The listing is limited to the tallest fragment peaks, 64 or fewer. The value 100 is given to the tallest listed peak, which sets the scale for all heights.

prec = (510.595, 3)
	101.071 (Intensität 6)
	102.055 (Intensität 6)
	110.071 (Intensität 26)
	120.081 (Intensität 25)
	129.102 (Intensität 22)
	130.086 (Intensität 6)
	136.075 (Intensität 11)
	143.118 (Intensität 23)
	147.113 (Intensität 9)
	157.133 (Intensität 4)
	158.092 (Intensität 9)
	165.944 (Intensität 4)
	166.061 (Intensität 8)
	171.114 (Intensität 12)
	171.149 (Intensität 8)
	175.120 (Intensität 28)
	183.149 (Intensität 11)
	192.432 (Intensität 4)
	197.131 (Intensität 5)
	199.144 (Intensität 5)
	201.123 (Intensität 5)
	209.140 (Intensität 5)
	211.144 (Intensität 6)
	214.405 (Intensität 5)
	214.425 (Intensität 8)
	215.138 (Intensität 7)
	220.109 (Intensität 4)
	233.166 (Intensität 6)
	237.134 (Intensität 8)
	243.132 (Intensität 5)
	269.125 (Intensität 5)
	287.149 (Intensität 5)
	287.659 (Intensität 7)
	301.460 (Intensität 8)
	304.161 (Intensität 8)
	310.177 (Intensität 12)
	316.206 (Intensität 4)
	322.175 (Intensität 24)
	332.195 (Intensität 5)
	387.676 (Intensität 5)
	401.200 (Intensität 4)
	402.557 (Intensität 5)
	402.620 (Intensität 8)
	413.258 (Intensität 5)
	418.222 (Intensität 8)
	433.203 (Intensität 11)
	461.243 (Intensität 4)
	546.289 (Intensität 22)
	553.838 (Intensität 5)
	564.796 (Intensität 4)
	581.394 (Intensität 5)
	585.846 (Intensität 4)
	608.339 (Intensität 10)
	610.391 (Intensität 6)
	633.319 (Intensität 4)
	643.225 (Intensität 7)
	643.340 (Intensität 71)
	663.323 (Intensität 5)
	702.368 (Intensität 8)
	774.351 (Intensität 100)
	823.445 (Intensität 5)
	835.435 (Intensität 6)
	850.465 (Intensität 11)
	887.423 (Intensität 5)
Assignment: FRNPSGDIPLEER
Assignment confidence: 99%
Close rivals: none found
Modifications: none
Elemental formula: C66H104N20O22
Calculated mass: 1528.7634 Da
Share of listed intensity explained: 52%
Protein's organism: Sus scrofa
Precursor neutral mass: 1528.763 Da
Fragment assignments:
175.120 → y(1)
304.161 → y(2)
433.203 → y(3)
546.289 → y(4)
643.340 → y(5)
322.175 → y(5)^2
418.222 → b(3)
774.351 → b(7)
387.676 → b(7)^2
887.423 → b(8)
158.092 → y(1)-NH3
287.149 → b(2)-NH3
401.200 → b(3)-NH3
183.149 → internal IP-CO
211.144 → internal IP
215.138 → internal LE-CO
243.132 → internal LE
102.055 → immonium E
120.081 → immonium F

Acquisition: This one is from Sus scrofa domesticus. Enzyme used for proteolysis: trypsin. Precursors were fragmented using HCD; instrument: Q Exactive HF.